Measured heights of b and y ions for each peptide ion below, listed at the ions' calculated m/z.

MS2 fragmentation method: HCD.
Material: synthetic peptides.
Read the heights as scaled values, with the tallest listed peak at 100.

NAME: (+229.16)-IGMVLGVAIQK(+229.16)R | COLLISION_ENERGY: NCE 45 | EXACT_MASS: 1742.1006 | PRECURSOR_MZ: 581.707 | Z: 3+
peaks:
1400.861 Th / 10 "y11"
1212.799 Th / 14 "y9"
1211.738 Th / 3 "b10"
1113.731 Th / 33 "y8"
1083.680 Th / 4 "b9"
1000.646 Th / 51 "y7"
970.596 Th / 18 "b8"
943.625 Th / 10 "y6"
899.559 Th / 19 "b7"
844.557 Th / 36 "y5"
800.490 Th / 81 "b6"
773.519 Th / 12 "y4"
743.469 Th / 29 "b5"
700.934 Th / 12 "y11++"
672.423 Th / 7 "y10++"
660.435 Th / 9 "y3"
630.385 Th / 92 "b4"
606.903 Th / 8 "y9++"
531.316 Th / 100 "b3"
500.827 Th / 7 "y7++"
422.782 Th / 5 "y5++"
400.276 Th / 52 "b2"
387.263 Th / 4 "y4++"
343.254 Th / 33 "b1"
330.721 Th / 3 "y3++"
266.692 Th / 4 "y2++"
175.119 Th / 72 "y1"
//

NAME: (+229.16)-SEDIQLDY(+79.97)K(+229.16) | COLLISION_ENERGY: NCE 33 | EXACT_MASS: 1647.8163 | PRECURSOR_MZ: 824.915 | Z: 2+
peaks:
1332.629 Th / 2 "y8"
1273.555 Th / 4 "b8"
1203.586 Th / 8 "y7"
1088.559 Th / 33 "y6"
1030.525 Th / 45 "b7"
975.475 Th / 4 "y5"
915.498 Th / 15 "b6"
847.416 Th / 20 "y4"
802.414 Th / 32 "b5"
734.332 Th / 22 "y3"
674.356 Th / 25 "b4"
619.305 Th / 65 "y2"
561.272 Th / 100 "b3"
446.245 Th / 17 "b2"
376.276 Th / 17 "y1"
317.202 Th / 15 "b1"
//

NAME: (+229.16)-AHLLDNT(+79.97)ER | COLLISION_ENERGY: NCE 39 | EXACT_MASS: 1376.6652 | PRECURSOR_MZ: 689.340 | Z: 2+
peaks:
893.504 Th / 24 "b6"
779.461 Th / 74 "b5"
664.434 Th / 25 "b4"
551.350 Th / 56 "b3"
447.256 Th / 5 "b6++"
438.266 Th / 77 "b2"
390.234 Th / 9 "b5++"
304.162 Th / 53 "y2"
301.207 Th / 52 "b1"
175.119 Th / 100 "y1"
//

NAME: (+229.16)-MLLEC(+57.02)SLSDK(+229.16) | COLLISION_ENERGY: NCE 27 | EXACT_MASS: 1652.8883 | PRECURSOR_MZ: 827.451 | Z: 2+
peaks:
1293.692 Th / 17 "y9"
1278.627 Th / 39 "b9"
1180.608 Th / 21 "y8"
1163.600 Th / 4 "b8"
1076.568 Th / 9 "b7"
1067.524 Th / 24 "y7"
963.484 Th / 11 "b6"
938.481 Th / 32 "y6"
876.452 Th / 10 "b5"
778.451 Th / 18 "y5"
716.421 Th / 38 "b4"
691.419 Th / 10 "y4"
587.379 Th / 37 "b3"
578.335 Th / 19 "y3"
491.303 Th / 10 "y2"
474.295 Th / 40 "b2"
376.276 Th / 100 "y1"
361.211 Th / 38 "b1"
//

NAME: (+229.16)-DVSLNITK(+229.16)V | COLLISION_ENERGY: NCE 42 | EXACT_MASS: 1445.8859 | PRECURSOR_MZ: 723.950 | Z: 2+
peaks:
1102.703 Th / 5 "y8"
1003.635 Th / 10 "y7"
972.556 Th / 8 "b7"
916.603 Th / 6 "y6"
871.509 Th / 17 "b6"
803.519 Th / 13 "y5"
758.425 Th / 62 "b5"
689.476 Th / 11 "y4"
665.411 Th / 3 "b8++"
644.382 Th / 26 "b4"
576.392 Th / 34 "y3"
531.298 Th / 50 "b3"
475.344 Th / 23 "y2"
444.266 Th / 33 "b2"
345.197 Th / 100 "b1"
//

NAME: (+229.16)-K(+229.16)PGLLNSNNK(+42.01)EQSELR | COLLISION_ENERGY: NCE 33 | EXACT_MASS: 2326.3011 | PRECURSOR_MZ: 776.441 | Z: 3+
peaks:
1740.887 Th / 6 "y15"
1473.729 Th / 5 "y12"
1360.645 Th / 15 "y11"
1282.788 Th / 4 "b8"
1246.602 Th / 18 "y10"
1159.570 Th / 16 "y9"
1081.713 Th / 9 "b6"
1077.102 Th / 7 "b15++"
1045.527 Th / 21 "y8"
1020.560 Th / 4 "b14++"
967.670 Th / 12 "b5"
931.484 Th / 25 "y7"
912.523 Th / 6 "b12++"
870.947 Th / 7 "y15++"
854.586 Th / 18 "b4"
848.493 Th / 17 "b11++"
783.972 Th / 26 "b10++"
761.379 Th / 48 "y6"
741.502 Th / 5 "b3"
698.919 Th / 24 "b9++"
641.898 Th / 39 "b8++"
632.336 Th / 43 "y5"
587.428 Th / 100 "b1"
584.876 Th / 36 "b7++"
541.360 Th / 83 "b6++"
504.278 Th / 36 "y4"
484.339 Th / 90 "b5++"
466.246 Th / 5 "y7++"
427.797 Th / 96 "b4++"
417.246 Th / 15 "y3"
371.255 Th / 30 "b3++"
342.744 Th / 3 "b2++"
294.218 Th / 66 "b1++"
288.203 Th / 50 "y2"
175.119 Th / 72 "y1"
//